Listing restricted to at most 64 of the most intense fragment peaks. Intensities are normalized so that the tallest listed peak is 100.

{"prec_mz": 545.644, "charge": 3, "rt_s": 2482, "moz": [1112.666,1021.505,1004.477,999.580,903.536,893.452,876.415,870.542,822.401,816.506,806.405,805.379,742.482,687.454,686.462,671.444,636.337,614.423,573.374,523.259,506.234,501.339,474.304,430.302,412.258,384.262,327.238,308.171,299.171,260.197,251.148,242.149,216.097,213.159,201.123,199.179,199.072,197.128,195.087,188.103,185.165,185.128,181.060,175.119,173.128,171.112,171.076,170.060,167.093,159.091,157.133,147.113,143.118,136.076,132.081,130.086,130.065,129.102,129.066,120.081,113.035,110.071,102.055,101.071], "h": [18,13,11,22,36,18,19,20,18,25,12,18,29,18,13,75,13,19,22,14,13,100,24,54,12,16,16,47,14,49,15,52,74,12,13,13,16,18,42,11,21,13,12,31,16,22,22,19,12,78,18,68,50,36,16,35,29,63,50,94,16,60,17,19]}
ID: TNLGHLEGAAGIAGLLK
Match confidence: 0.99
Molecular formula: C72H123N21O22
Theoretical neutral mass: 1633.9152 Da
Bond coverage: 11 of 16
From protein: Uncharacterized protein (PCOR1329_LOCUS63255, A0ABN9W3Y1)
Position in protein: 5781-5797
Precursor neutral mass: 1633.910 Da
Residues whose order the peaks leave open: T1-N2, L3-H5, G8-A9, G14-L15
Marked peaks:
101.07 → int. GA-CO
102.06 → imm(E)
110.07 → imm(H)
129.07 → int. GA
129.10 → y1-H2O
130.09 → y1-NH3
143.12 → int. LG-CO
147.11 → y1
157.13 → int. IA-CO
167.09 → int. GH-CO
171.11 → int. LG
185.13 → int. IA
188.10 → a2
195.09 → int. GH
199.07 → b2-NH3
216.10 → b2
242.15 → int. AGI
251.15 → int. HL
260.20 → y2
299.17 → int. GIAG
308.17 → int. LGH
430.30 → y4
501.34 → y5
506.23 → b5-NH3
523.26 → b5
614.42 → y6
671.44 → y7
742.48 → y8
805.38 → b8-NH3
870.54 → y10
876.42 → b9-NH3
893.45 → b9
999.58 → y11
1004.48 → b11-NH3
1021.51 → b11
1112.67 → y12

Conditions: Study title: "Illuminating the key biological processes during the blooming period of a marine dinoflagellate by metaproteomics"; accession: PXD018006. Source organism: Prorocentrum donghaiense. Sample conditions: material: cells (field phytoplankton); setting: coastal sea, dinoflagellate bloom area; extract: tryptic peptides, high-pH reversed-phase fraction. Peptides were generated by digestion with trypsin. The mass spectrometer used was Q Exactive HF, with HCD as the fragmentation method.